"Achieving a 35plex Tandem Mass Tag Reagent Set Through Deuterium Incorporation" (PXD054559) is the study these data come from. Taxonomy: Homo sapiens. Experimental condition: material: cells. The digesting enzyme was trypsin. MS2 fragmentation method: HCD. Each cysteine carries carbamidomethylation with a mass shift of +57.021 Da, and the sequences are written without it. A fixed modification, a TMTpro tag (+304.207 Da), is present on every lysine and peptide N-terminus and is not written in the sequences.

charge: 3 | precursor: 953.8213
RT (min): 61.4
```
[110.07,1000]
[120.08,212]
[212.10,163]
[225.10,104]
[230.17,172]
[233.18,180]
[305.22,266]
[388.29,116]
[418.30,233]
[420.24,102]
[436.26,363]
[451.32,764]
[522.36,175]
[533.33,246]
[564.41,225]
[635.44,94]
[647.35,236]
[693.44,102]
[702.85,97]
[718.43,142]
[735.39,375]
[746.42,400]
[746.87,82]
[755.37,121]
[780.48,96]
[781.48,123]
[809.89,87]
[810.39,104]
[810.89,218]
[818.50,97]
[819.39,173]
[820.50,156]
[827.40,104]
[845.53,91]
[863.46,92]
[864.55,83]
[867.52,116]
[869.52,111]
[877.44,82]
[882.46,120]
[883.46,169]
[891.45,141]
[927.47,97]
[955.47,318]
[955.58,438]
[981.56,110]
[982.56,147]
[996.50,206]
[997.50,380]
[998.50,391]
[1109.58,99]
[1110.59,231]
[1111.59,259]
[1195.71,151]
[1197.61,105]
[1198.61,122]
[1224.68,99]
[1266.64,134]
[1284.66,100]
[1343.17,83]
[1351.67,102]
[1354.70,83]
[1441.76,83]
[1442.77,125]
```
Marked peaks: y1 at 451.32 | y2 at 564.41 | y3 at 693.44 | y4 at 780.48 | y5 at 867.52 | y6 at 981.56 | b1 at 418.30 | b2 at 533.33 | b4 at 735.39 | b5 at 882.46 | b6 at 996.50 | b7 at 1109.58 | b12-H2O^2 at 809.89 | H immonium at 110.07 | F immonium at 120.08 | tag ion at 305.22 | b12-H2O^2 M+1 at 810.39
Interpretation: LDSDFNISSHSELENSSELK
Probability correct: 0.99
Other contenders: nothing close
Modifications: only the fixed ones; Monoisotopic mass: 2858.4431 Da; Bond coverage: 12 of 19; From protein: Protein ITPRID2 (ITPRID2, P28290); Organism: Homo sapiens; Neutral mass: 2858.442 Da